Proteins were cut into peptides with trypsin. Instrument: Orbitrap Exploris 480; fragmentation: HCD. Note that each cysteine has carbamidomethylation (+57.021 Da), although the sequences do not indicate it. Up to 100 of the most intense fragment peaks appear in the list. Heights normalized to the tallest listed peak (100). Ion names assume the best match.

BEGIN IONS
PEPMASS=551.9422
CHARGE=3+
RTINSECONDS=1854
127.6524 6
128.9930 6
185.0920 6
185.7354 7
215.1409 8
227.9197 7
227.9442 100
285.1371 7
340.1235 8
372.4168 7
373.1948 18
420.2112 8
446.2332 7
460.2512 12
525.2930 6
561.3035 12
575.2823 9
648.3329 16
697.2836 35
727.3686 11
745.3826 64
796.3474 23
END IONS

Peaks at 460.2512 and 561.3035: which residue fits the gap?
The difference is 101.0523, which corresponds to threonine (T), residue mass 101.0477.

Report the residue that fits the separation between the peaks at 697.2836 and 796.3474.
The peaks are 99.0638 apart, matching valine (V) with residue mass 99.0684.

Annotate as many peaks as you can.
mz,ion
460.2512,y4
561.3035,y5 +T
648.3329,y6 +S
745.3826,y7 +P
373.1948,y7^2
340.1235,b3 +SHD
697.2836,b6 +VEE
796.3474,b7 +V
727.3686,y7-H2O
185.0920,PS internal

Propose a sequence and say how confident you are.
SHDVEEVLPSTPTSR, probability 99%

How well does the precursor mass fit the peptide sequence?
The error is +2.5 ppm, given a calculated m/z of 551.9408.

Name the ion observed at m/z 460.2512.
That's y4 at m/z 460.2512, in other words the last 4 residues (PTSR), charge 1+.

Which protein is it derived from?
Alpha-sarcoglycan isoform 1 (SGCA, A0A0P6K460, Heterocephalus glaber), residues 142 to 156.